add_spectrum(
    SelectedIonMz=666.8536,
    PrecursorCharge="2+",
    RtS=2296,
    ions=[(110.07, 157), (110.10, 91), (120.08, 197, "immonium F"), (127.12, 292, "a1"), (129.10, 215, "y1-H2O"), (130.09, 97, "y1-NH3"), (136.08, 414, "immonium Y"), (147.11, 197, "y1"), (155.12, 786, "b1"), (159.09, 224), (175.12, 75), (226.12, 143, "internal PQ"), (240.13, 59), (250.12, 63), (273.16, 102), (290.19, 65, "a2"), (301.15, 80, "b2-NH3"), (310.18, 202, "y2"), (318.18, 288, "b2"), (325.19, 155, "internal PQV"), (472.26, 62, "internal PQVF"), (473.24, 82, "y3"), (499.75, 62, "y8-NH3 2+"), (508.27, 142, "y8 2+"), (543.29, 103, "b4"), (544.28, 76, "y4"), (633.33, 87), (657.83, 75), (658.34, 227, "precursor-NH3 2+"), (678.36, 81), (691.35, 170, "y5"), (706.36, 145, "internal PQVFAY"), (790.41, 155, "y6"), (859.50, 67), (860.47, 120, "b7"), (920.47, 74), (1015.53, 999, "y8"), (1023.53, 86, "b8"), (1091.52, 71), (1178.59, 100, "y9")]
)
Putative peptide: [Delta:H(2)C(2)]-KYPQVFAYYK, probability 0.90
Calculated mass: 1331.6914 Da | Share of listed intensity explained: 82% | Cleavages seen: 8 of 9 | Stretches of unproven order: P3-Q4

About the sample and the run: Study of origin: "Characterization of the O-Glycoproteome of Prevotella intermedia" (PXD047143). Species of origin: Prevotella intermedia ATCC 25611 = DSM 20706. Sample conditions: strain: ATCC 25611. Cleavage enzyme: trypsin. Acquisition instrument: Orbitrap Fusion Lumos.